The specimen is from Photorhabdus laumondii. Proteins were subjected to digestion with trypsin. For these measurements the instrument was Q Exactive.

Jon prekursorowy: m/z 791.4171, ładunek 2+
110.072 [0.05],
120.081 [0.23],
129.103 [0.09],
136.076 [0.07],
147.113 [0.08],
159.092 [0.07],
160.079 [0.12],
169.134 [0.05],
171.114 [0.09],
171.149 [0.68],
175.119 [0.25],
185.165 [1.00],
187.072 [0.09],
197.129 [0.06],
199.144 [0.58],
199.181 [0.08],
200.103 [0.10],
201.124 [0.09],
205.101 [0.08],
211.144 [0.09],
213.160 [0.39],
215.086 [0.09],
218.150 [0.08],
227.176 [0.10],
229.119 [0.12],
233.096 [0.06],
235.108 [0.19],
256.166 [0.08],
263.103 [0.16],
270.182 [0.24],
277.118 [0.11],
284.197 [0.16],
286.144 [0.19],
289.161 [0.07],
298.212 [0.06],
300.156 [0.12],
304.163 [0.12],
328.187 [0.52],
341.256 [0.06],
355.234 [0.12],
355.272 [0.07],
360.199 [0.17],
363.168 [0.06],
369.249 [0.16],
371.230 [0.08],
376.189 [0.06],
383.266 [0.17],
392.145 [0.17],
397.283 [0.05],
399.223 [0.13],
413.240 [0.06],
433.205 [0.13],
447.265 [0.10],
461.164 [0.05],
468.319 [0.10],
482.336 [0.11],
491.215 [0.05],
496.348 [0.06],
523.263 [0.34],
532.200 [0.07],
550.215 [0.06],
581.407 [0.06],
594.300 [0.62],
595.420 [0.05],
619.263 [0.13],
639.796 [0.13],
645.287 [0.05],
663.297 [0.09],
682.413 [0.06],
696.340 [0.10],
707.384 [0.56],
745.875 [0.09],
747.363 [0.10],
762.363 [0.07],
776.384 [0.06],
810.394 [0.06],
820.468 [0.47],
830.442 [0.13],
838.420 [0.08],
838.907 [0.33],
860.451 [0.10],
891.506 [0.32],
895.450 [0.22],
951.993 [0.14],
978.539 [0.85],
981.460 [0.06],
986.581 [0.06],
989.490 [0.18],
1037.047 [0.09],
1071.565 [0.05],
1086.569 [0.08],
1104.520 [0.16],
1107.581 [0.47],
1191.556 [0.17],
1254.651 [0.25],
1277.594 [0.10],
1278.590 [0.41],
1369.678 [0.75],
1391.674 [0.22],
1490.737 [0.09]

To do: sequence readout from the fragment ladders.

A neutral mass of 1580.820 Da follows from the precursor at m/z 791.4171 with charge 2+.

The y series is read from the C-terminus and starts from water plus a proton (19.018):
y1 175.119: +156.101 = R
y2 289.161: +114.042 = N
y3 360.199: +71.038 = A
y4 523.263: +163.064 = Y
y5 594.300: +71.037 = A
y6 707.384: +113.084 = L/I
y7 820.468: +113.084 = L/I
y8 891.506: +71.038 = A
y9 978.539: +87.033 = S
y10 1107.581: +129.042 = E
y11 1254.651: +147.070 = F
y12 1369.678: +115.027 = D
Gap from the last y ion to MH+: 212.15 = possibly L/I + V (order not shown)

Reading the b ions from the N-terminus, with a proton (1.007) as the start:
b2 213.160: +212.153 = possibly L/I + V (order not shown)
b3 328.187: +115.027 = D
b 762.363: +434.176 = residues left unassigned

So far the sequence reads {212.153}DFESALLAYANR, with masses in place of the unread parts. Read L as L or I.

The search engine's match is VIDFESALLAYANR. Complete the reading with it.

The gap of 212.153 is VI, calculated 212.152.
Calculated mass 1580.820 Da; observed 1580.820 Da.

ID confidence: 0.99
Ion assignments:
120.081 → F immonium
136.076 → Y immonium
175.119 → y1
185.165 → a2
199.181 → int(LL-28)
201.124 → int(ID-28)
213.160 → b2
227.176 → int(LL)
229.119 → int(ID)
235.108 → int(AY)
263.103 → int(DF)
277.118 → int(FE)
289.161 → y2
328.187 → b3
360.199 → y3
369.249 → int(ALLA)
376.189 → int(IDF)
392.145 → int(DFE)
523.263 → y4
594.300 → y5
707.384 → y6
762.363 → b7
820.468 → y7
891.506 → y8
978.539 → y9
1107.581 → y10
1254.651 → y11
1369.678 → y12
Likely interfering peptide: VVVGLLLGEVISSNELKADEER, charge 3, m/z 790.43; its peaks: b2 199.144, b3 298.212, y2 304.163, b4 355.234, y3 433.205, b5 468.319, b6 581.407, y5 619.263, y6 747.363, y7 860.451, y8 989.490, y11 1277.594